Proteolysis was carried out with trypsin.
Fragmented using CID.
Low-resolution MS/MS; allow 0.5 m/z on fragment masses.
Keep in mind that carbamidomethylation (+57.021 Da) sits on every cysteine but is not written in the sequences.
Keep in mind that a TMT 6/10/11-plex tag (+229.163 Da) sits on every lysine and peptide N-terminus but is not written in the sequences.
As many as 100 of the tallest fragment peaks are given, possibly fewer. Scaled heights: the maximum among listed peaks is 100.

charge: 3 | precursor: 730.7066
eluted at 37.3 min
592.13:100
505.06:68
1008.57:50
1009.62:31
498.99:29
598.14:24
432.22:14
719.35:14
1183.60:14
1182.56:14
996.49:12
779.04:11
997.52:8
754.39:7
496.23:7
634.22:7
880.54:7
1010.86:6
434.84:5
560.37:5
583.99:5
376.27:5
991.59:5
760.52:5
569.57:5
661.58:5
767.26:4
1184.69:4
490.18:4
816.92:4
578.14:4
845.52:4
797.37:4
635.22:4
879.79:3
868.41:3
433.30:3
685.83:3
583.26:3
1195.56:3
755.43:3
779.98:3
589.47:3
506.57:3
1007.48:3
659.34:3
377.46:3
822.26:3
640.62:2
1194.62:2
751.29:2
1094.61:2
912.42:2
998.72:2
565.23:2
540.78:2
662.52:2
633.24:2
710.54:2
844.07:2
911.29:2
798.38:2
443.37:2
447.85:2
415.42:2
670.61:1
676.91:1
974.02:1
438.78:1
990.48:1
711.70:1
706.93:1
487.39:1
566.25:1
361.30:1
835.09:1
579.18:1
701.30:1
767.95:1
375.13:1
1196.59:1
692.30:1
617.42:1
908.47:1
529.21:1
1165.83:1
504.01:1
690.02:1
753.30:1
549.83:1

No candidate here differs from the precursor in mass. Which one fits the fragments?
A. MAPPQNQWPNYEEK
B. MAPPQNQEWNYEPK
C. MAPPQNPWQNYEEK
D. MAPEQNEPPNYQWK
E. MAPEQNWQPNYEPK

Answer: A

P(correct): 99%
Peak identities:
- y1, 376.27
- b2, 432.22
- b2 iso1, 433.30
- b7(2+), 498.99
- y6(2+) or y2, 505.06
- b8(2+), 592.13
- y7(2+), 598.14
- y9(2+), 719.35
- b5, 754.39
- b5 iso1, 755.43
- b11(2+), 779.04
- y4, 797.37
- y4 iso1, 798.38
- b6, 868.41
- b7, 996.49
- b7 iso1, 997.52
- y6, 1008.57
- y6 iso1, 1009.62
- b8, 1182.56
- y7, 1194.62